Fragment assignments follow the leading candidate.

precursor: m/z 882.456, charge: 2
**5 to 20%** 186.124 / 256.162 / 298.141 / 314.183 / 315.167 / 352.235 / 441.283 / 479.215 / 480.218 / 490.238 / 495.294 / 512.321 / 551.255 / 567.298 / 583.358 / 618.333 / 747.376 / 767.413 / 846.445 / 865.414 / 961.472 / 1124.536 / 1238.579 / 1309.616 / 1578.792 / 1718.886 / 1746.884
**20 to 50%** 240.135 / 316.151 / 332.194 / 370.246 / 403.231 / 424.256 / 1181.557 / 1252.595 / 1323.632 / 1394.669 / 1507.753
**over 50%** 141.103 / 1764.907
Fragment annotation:
186.12	b1
240.14	b2-NH3
352.24	b3-H2O
370.25	b3
424.26	b4-NH3
441.28	b4
490.24	y4
495.29	b5-NH3
512.32	b5
583.36	b6
618.33	y5
747.38	y6
846.45	y7
961.47	y8
1124.54	y9
1181.56	y10
1252.60	y11
1323.63	y12
1394.67	y13
1507.75	y14
1578.79	y15
Assignment: (cam)-KALAAAGYDVEKNNSR (moderate, 65%); or K(cam)ALAAAGYDVEKNNSR (very low, 25%)
Positional isomers that this scan does not fully resolve.
Measured neutral mass: 1762.897 Da

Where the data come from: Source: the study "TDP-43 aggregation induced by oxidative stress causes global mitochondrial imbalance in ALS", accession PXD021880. The biological source of the sample is Mus musculus. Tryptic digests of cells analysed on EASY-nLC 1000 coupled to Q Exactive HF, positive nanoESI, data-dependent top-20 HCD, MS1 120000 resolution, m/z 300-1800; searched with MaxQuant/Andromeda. For digestion, trypsin was used. Instrument for these spectra: Q Exactive HF. Processing: isotope clusters collapsed and converted to charge 1; other peaks left as measured.